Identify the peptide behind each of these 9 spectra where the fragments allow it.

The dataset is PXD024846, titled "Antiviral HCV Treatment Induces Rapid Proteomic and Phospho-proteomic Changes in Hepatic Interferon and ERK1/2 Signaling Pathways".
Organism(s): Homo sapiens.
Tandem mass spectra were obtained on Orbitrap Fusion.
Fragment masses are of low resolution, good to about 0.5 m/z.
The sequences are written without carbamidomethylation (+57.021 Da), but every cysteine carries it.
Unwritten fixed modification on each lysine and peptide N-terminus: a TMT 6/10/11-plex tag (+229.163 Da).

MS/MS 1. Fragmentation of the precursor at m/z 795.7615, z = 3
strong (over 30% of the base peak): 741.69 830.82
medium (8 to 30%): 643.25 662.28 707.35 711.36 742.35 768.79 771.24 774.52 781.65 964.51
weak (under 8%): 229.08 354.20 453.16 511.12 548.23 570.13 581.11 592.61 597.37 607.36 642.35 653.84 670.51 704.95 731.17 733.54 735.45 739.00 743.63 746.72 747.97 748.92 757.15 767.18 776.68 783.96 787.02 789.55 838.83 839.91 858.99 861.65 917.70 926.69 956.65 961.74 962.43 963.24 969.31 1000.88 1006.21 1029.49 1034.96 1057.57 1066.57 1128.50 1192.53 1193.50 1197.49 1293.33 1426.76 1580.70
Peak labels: y4 at 707.35 | y4++ at 354.20 | y7 +ASV at 964.51 | y9 +LD at 1192.53 | y12++ +KGD at 861.65 | b8++ at 653.84 | b9++ +D at 711.36 | b3-H3PO4 at 453.16 | b7-H3PO4++ at 548.23 | b11-H3PO4++ at 741.69 | b11-H2O++ at 781.65 | b12-H2O++ at 830.82 | b15-H3PO4++ at 956.65 | b9-H3PO4++ or y14-H2O+++ at 662.28
Ranking:
* GPS[+79.9663]LKGDLDASVPSM[+15.9949]K - 0.99
Chemical formula: C92[13C]12H177N21[15N]3O34PS
Cleavages seen: 5 of 15
Protein match: Neuroblast differentiation-associated protein AHNAK (AHNAK, Q09666)
Residues: 5308-5323

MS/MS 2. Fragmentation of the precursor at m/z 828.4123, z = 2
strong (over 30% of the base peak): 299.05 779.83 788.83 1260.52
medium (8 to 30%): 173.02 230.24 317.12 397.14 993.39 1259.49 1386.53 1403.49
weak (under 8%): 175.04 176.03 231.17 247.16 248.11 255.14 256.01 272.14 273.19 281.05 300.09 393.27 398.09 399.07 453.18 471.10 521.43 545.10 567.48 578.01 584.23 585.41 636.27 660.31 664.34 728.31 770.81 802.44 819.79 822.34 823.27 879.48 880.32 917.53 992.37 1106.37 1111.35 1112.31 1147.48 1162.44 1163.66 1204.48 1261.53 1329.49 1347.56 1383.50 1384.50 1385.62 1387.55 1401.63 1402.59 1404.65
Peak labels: y1 +R at 175.04 | y2 +P at 272.14 | y4 +IC at 545.10 | y6 +YN at 822.34 | y7 +G at 879.48 | y8 +L at 992.37 | y10 +GI at 1162.44 | y11 +P at 1259.49 | b1 +S[+79.9663] at 397.14 | b4 +PGI at 664.34 | b8 at 1111.35 | y2-NH3 at 255.14 | b3-H3PO4 at 453.18 | b11-H3PO4 at 1383.50 | a4 at 636.27 | prec-H3PO4++ at 779.83 | b1 isotope at 398.09
Ranking:
* S[+79.9663]PGILGYNICPR - 0.99
Chemical formula: C67[13C]4H116N18[15N]O22PS
Cleavages seen: 8 of 11

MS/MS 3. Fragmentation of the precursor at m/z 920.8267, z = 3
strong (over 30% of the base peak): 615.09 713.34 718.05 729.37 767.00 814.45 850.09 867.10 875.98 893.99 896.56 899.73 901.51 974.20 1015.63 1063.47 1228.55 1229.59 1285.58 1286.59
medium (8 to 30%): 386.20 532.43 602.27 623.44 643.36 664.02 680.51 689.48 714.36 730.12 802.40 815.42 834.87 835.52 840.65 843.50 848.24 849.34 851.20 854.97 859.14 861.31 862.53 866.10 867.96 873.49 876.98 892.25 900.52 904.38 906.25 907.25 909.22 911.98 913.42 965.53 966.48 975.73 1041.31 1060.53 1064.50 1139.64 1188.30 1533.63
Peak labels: none
Ranking: none found

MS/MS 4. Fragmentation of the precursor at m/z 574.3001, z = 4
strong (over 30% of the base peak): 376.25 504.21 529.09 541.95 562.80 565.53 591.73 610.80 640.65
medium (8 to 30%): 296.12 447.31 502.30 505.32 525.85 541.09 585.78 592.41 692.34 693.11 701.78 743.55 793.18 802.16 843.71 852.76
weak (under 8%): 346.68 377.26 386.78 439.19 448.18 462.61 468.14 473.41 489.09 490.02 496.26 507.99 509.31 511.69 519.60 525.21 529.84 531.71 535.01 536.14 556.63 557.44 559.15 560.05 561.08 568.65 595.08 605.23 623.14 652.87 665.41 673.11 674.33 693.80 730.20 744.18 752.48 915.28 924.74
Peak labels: y1 +K at 376.25 | y2 +A at 447.31 | y3 +G at 504.21 | y4++ +S at 296.12 | y5 +T at 692.34 | b2 +RS at 473.41 | b12++ at 802.16 | b13++ +T at 852.76 | y12-H3PO4++ at 701.78 | b11-H2O++ at 743.55 | y1 isotope at 377.26 | y2 isotope at 448.18 | y3 isotope at 505.32
Ranking:
* RSSFSEGQTLT[+79.9663]VTSGAK - 0.35
* RSSFSEGQT[+79.9663]LTVTSGAK - 0.25
* RSSFS[+79.9663]EGQTLTVTSGAK - 0.25
* RSS[+79.9663]FSEGQTLTVTSGAK - 0.10
Localization is not certain.
Protein match: Run domain Beclin-1-interacting and cysteine-rich domain-containing protein (RUBCN, Q92622)
Residues: 386-402

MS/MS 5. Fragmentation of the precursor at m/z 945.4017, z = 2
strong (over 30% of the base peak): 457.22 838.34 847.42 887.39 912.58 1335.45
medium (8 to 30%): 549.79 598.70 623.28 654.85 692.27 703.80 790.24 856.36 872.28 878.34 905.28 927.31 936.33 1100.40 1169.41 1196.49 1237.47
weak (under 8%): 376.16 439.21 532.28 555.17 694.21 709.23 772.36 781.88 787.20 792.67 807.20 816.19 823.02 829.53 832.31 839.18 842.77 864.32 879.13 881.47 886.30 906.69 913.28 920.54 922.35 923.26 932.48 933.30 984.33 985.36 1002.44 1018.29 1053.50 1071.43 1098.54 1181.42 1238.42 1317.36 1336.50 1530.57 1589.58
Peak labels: y5 at 623.28 | y6 +S[+79.9663] at 790.24 | y7 +D at 905.28 | y8 +I at 1018.29 | y9 +Y at 1181.42 | y11 +PG at 1335.45 | y13 +SS[+79.9663] at 1589.58 | b3 +ASS[+79.9663] at 555.17 | b5 +PG at 709.23 | b6 +Y at 872.28 | b7 +I at 985.36 | b8 +D at 1100.40 | y6-H3PO4 at 692.27 | y7-H3PO4 at 807.20 | y11-H3PO4 at 1237.47 | b3-H3PO4 at 457.22 | b7-H3PO4 at 887.39 | b8-H3PO4 at 1002.44 | b9-H3PO4 at 1169.41 | b12-H3PO4 at 1530.57 | prec-H2O++ at 936.33
Ranking:
* ASS[+79.9663]PGYIDS[+79.9663]PTYSR - 0.90
* AS[+79.9663]SPGYIDS[+79.9663]PTYSR - 0.10
Localization is not certain.
Chemical formula: C73[13C]4H119N18[15N]O32P2
Cleavages seen: 7 of 13
Protein match: Actin-binding LIM protein 3 (ABLIM3, O94929)
Residues: 371-384

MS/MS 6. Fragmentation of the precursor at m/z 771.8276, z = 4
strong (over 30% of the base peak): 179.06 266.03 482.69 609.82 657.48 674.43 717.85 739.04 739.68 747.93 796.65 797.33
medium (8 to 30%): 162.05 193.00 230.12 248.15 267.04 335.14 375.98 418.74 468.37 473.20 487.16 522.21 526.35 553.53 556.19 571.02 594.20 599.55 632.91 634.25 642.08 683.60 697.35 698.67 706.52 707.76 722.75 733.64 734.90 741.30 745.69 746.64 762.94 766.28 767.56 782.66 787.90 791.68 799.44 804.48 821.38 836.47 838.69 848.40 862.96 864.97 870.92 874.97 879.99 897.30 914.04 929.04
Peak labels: y1 +C at 179.06 | y2 +S at 266.03 | b5-H3PO4 at 836.47 | b5-H3PO4++ at 418.74 | b6-H3PO4++ at 482.69 | b7-H3PO4++ at 526.35 | b11-H3PO4++ at 706.52 | b16-H3PO4++ at 929.04
Ranking:
* S[+79.9663]RTLS[+79.9663]QSSESGTLSSGPPGHTM[+15.9949]EVSC - 0.50
* SRT[+79.9663]LS[+79.9663]QSSESGTLSSGPPGHTM[+15.9949]EVSC - 0.35
Localization is not certain.
Protein match: Protein NDRG2 (NDRG2, Q9UN36)
Residues: 346-371

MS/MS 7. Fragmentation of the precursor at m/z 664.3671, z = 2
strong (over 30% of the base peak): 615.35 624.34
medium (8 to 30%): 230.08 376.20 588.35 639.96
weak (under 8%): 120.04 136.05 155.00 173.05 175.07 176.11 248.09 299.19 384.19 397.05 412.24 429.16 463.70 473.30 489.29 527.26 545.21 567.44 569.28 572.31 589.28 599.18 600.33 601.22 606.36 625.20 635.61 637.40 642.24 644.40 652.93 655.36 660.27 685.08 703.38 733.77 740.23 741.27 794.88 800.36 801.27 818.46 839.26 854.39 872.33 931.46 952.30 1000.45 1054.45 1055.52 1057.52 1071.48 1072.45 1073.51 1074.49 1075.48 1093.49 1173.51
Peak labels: y1 +K at 376.20 | y2 +I at 489.29 | y3 +V at 588.35 | y4 +D at 703.38 | y5 +D at 818.46 | y6 +L at 931.46 | b1 +S[+79.9663] at 397.05 | b3 +LD at 625.20 | b4 +D at 740.23 | b5 +V at 839.26 | y5-H2O at 800.36 | b2-H3PO4 at 412.24 | b3-H3PO4 at 527.26 | b4-H3PO4 at 642.24 | b6-H3PO4 at 854.39 | prec-H3PO4++ at 615.35 | prec-H2O++ at 655.36 | y3 isotope at 589.28
Ranking:
* S[+79.9663]LDDVIK - 0.99
Chemical formula: C50[13C]8H101N10[15N]2O20P
Cleavages seen: 6 of 6
Protein match: Aldehyde dehydrogenase 1A1 (ALDH1A1, P00352)
Residues: 413-419

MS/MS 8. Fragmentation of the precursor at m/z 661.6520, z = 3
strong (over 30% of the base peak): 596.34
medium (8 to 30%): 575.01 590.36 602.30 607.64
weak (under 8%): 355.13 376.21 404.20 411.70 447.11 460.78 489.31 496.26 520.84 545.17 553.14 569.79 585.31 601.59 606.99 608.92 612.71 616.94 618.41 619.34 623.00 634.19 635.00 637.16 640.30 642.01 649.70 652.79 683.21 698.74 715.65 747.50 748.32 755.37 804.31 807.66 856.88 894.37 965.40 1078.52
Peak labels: y1 +K at 376.21 | y2 +L at 489.31 | y3 +E at 618.41 | y4 +E at 747.50 | y5 +M[+15.9949] at 894.37 | y7 +LA at 1078.52 | b7++ at 545.17 | b11++ at 804.31 | b4-H3PO4 at 640.30 | b6-H3PO4++ at 460.78 | b7-H3PO4++ at 496.26 | b8-H3PO4++ at 569.79 | b10-H3PO4++ at 698.74 | b11-H3PO4++ at 755.37 | y3 isotope at 619.34 | y4 isotope at 748.32
Ranking:
* S[+79.9663]RQGS[+79.9663]LAM[+15.9949]EELK - 0.99
Chemical formula: C71[13C]8H139N19[15N]2O31P2S
Cleavages seen: 6 of 11
Protein match: Leukosialin (SPN, P16150)
Residues: 351-362

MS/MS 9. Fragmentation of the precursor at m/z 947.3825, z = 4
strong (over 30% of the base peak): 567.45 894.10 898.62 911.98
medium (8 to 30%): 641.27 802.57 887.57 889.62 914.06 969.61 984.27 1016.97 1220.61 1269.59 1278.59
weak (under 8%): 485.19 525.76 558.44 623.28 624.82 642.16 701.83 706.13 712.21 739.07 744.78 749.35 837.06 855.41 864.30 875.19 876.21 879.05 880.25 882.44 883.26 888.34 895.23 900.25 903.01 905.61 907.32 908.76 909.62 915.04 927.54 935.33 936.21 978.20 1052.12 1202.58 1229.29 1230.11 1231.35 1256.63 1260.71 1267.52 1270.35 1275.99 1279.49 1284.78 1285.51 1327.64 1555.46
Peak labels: y7 at 749.35 | y8 +D at 864.30 | y10++ +LR at 567.45 | y15++ at 894.10 | y18++ +GEE at 1052.12 | y21++ +GDE at 1202.58 | y26+++ at 1016.97 | b3 +GPT at 485.19 | b12 at 1555.46 | b21++ at 1327.64 | b5-H3PO4 at 641.27 | b10-H3PO4 at 1285.51 | b21-H3PO4++ at 1278.59 | y24-H3PO4+++ or b7-H3PO4 at 898.62 | y26-H3PO4+++ or y25+++ at 984.27 | b5-H3PO4 isotope at 642.16
Ranking:
* GPTSS[+79.9663]PCEEEGDEGEEDRTS[+79.9663]DLRDEASSVTR - 0.45
* GPTSS[+79.9663]PCEEEGDEGEEDRT[+79.9663]SDLRDEASSVTR - 0.20
* GPTS[+79.9663]SPCEEEGDEGEEDRTS[+79.9663]DLRDEASSVTR - 0.20
* GPTS[+79.9663]SPCEEEGDEGEEDRT[+79.9663]SDLRDEASSVTR - 0.10
Localization is not certain.
Protein match: Zinc finger CCCH domain-containing protein 18 (ZC3H18, Q86VM9)
Residues: 91-121